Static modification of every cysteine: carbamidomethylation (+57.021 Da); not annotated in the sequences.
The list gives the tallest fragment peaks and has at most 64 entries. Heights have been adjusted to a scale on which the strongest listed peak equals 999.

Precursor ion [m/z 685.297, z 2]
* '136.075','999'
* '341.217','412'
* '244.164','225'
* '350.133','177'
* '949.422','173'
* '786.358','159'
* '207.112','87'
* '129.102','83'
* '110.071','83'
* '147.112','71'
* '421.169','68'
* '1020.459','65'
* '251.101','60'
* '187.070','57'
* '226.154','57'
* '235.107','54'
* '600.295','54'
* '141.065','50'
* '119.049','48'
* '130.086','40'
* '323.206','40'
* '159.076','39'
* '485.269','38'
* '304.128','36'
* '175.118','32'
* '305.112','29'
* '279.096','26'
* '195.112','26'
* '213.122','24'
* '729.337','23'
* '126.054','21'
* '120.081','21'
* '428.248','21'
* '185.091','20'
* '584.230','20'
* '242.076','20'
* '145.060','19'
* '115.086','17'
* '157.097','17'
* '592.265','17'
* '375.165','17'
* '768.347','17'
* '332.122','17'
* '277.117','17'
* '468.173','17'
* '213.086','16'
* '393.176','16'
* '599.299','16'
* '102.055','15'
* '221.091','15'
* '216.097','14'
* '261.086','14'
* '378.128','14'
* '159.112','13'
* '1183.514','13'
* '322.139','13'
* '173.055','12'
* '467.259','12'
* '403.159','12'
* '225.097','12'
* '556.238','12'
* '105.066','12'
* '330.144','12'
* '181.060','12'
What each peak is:
- immonium E, 102.055
- y1-18, 129.102
- y1-17, 130.086
- immonium Y, 136.075
- GS internal, 145.060
- y1, 147.112
- SP-28 internal, 157.097
- a2, 159.076
- N[+0.9840]G internal, 173.055
- SP internal, 185.091
- b2, 187.070
- PP internal, 195.112
- YA-28 internal, 207.112
- YG internal, 221.091
- y2-18, 226.154
- YA internal, 235.107
- y2, 244.164
- DY-28 internal, 251.101
- DY internal, 279.096
- a3, 322.139
- y3-18, 323.206
- b3-18, 332.122
- y3, 341.217
- b3, 350.133
- a4, 393.176
- b4-18, 403.159
- b4, 421.169
- y4, 428.248
- y5-18, 467.259
- y5, 485.269
- a5, 556.238
- b5, 584.230
- y11^2+, 592.265
- y6, 600.295
- y7, 729.337
- y8-18, 768.347
- y8, 786.358
- y9, 949.422
- y10, 1020.459
- y11, 1183.514
ID: ADYAYGEN[+0.9840]GSPPK (confidence 99%)
Modifications: deamidation on N8; Elemental formula: C60H84N14O23; Theoretical neutral mass: 1368.5834 Da; Matched intensity: 85%; Protein match: peptidylprolyl isomerase (Bma-fkb-6, A0A1U7F428); Organism: Brugia malayi

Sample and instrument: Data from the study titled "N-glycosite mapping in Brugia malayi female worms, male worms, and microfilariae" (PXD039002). Source organism: Brugia malayi. The sample: material: microfilariae; time: microfilariae; treatment: PNGase F deglycosylation in 18O water; extract: total tryptic peptides (no enrichment). Protease used: trypsin. Fragment spectra were generated by HCD and measured on Q Exactive.